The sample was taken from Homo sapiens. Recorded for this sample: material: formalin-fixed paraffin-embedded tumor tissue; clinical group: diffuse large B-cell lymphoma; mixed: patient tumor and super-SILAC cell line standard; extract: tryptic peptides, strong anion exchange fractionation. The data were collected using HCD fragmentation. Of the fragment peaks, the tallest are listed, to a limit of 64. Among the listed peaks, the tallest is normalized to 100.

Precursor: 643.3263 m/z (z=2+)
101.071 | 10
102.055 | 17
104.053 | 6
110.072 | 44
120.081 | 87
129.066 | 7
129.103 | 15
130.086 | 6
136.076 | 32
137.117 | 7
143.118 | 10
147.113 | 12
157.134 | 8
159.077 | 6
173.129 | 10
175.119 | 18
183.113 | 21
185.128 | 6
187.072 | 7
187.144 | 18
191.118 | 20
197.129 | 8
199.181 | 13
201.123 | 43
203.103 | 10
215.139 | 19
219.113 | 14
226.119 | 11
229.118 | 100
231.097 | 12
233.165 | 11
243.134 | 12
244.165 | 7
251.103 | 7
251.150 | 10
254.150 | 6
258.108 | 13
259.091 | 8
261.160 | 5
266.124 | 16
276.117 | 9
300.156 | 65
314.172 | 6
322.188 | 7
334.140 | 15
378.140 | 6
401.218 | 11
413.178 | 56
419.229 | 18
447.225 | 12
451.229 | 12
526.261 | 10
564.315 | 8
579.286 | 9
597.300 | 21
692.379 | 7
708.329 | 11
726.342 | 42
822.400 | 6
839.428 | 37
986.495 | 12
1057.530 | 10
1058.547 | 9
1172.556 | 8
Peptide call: LDAFIEALHQE (firm)
Mods: none
Elemental formula: C58H88N14O19
Theoretical neutral mass: 1284.6350 Da
Precursor error: +2.4 ppm
Intensity explained: 75%
Source protein: Dynamin-like GTPase OPA1, mitochondrial (OPA1, O60313)
Residues: 949-959
Order not shown by the fragments: Q10-E11
Assigned peaks: 229.118 [b2], 120.081 [imm. F], 300.156 [b3], 413.178 [y3], 110.072 [imm. H], 201.123 [a2], 726.342 [y6], 839.428 [y7], 597.300 [y5], 191.118 [internal AF-CO], 215.139 [internal IE-CO], 419.229 [a4], 102.055 [imm. E], 266.124 [internal HQ], 334.140 [internal DAF], 219.113 [internal AF], 258.108 [y2-H2O], 243.134 [internal IE], 447.225 [b4], 986.495 [y8], 451.229 [internal EALH], 233.165 [internal FI-CO], 708.329 [y6-H2O], 1057.530 [y9], 251.150 [internal LH], 526.261 [y4], 101.071 [imm. Q], 276.117 [y2], 579.286 [y5-H2O], 1172.556 [y10], 259.091 [y2-NH3], 157.134 [internal AL-CO], 187.072 [internal DA], 322.188 [internal ALH], 159.077 [internal DA-CO], 185.128 [internal AL], 314.172 [internal IEA], 822.400 [y7-NH3], 261.160 [internal FI]